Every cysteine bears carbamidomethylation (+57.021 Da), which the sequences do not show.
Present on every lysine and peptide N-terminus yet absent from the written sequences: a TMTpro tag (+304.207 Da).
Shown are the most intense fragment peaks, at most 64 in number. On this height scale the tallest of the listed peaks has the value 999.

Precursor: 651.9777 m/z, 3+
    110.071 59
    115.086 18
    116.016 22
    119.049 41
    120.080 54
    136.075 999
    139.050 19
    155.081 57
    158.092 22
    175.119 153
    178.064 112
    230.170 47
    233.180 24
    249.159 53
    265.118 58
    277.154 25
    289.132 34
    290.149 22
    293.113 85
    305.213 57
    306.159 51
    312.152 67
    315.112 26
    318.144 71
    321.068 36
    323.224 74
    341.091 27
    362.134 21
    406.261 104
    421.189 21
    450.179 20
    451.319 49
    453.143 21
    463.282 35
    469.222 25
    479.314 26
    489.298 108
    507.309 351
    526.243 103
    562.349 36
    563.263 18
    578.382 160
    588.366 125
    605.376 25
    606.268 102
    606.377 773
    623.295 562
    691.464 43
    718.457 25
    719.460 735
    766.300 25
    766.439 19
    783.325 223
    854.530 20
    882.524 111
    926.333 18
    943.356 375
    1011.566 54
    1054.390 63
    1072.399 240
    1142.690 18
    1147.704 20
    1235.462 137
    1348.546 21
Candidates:
1. TTVLYECCPGYMR	0.99
Modifications: only the fixed ones; Chemical formula: C78[13C]7H133N19[15N]2O25S3; Monoisotopic mass: 1952.9119 Da; Precursor error: -0.3 ppm; Bonds covered: 12 of 12; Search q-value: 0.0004; Organism: Homo sapiens; Order taken from the database: none
Ion assignments:
175.119 y1
306.159 y2
469.222 y3
526.243 y4
623.295 y5
312.152 y5++
783.325 y6
943.356 y7
1072.399 y8
1235.462 y9
1348.546 y10
406.261 b1
507.309 b2
606.377 b3
719.460 b4
882.524 b5
1011.566 b6
158.092 y1-NH3
289.132 y2-NH3
606.268 y5-NH3
766.300 y6-NH3
926.333 y7-NH3
1054.390 y8-H2O
489.298 b2-H2O
588.366 b3-H2O
479.314 a2
578.382 a3
691.464 a4
854.530 a5
155.081 int. PG
249.159 int. LY-CO
265.118 int. YE-CO
277.154 int. LY
293.113 int. YE
315.112 int. CPG
318.144 int. PGY
321.068 int. CC
453.143 int. YEC
136.075 imm. Y
305.213 tag ion

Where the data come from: Sample source (organism): Homo sapiens. Enzymatic digestion was performed using trypsin. The spectra come from Orbitrap Exploris 480, and fragmentation was by HCD.